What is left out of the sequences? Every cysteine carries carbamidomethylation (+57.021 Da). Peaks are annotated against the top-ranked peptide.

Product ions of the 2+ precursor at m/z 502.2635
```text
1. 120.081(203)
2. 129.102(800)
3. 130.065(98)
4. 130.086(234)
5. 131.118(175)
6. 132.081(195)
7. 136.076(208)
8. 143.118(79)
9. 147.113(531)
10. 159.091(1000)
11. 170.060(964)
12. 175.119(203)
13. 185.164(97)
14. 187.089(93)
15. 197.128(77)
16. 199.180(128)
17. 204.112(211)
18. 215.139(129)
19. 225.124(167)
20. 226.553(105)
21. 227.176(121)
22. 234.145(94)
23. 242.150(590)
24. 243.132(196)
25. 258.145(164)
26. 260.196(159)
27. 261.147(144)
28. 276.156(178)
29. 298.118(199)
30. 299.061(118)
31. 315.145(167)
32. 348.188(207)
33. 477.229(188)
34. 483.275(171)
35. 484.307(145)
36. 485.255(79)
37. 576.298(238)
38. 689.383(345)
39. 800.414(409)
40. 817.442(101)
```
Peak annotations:
- y1 +K, 147.113
- y2 +S, 234.145
- y3 +N, 348.188
- y4 +E, 477.229
- y5 +V, 576.298
- y6 +I, 689.383
- y7 +Q, 817.442
- b2 +WQ, 315.145
- y1-H2O, 129.102
- y1-NH3, 130.086
- y7-NH3, 800.414
- b2-NH3, 298.118
- W immonium, 159.091
Sequences that fit:
1. WQIVENSK: 99%
Mods: none
Mass error: -1.0 ppm
Bond coverage: 7 of 7
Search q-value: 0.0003
Protein: UDP-N-acetylmuramoyl-tripeptide--D-alanyl-D-alanine ligase (Ferpe_0510, H9UAV5)
Location: 191-198
Precursor neutral mass: 1002.512 Da

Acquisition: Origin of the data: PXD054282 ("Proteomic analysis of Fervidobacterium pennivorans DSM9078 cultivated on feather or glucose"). Organism: Fervidobacterium pennivorans DSM 9078. Sample details: strain: DSM 9078; genome: CP003260. Proteins were proteolysed with trypsin. Acquisition instrument: Orbitrap Exploris 480.